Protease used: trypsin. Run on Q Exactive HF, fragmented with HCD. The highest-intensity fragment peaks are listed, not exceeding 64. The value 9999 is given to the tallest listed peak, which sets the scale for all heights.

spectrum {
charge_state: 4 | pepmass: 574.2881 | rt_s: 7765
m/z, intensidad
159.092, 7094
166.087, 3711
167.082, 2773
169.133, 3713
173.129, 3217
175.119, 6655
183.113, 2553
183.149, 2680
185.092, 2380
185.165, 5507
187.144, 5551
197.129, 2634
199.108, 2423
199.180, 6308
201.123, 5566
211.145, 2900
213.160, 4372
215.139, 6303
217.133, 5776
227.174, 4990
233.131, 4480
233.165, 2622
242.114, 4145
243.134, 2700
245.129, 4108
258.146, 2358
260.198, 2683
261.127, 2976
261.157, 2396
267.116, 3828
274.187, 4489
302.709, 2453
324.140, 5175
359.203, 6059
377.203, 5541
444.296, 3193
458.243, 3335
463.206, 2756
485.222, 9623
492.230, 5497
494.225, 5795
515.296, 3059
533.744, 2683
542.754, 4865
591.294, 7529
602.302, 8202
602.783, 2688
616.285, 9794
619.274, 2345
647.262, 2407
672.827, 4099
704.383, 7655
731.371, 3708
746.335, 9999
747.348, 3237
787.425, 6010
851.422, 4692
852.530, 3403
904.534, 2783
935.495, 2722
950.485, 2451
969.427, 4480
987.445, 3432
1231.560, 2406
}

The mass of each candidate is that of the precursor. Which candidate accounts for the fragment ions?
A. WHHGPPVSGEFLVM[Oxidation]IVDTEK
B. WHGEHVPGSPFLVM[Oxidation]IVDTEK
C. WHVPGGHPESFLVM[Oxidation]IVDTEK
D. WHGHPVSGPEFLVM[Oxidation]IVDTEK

Option B: WHGEHVPGSPFLVM[Oxidation]IVDTEK.

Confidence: 99%
Interpreted peaks: 377.203 y3 +TEK; 492.230 y4 +D; 591.294 y5 +V; 704.383 y6 +I; 851.422 y7 +M[Oxidation]; 950.485 y8 +V; 647.262 b5; 746.335 b6 +V; 987.445 b9 +PGS; 494.225 b9++; 542.754 b10++ +P; 1231.560 b11 +F; 616.285 b11++; 672.827 b12++ +L; 258.146 y2-H2O; 969.427 b9-H2O; 485.222 b9-H2O++; 533.744 b10-H2O++; 619.274 a5; 242.114 internal PGS; 159.092 immonium W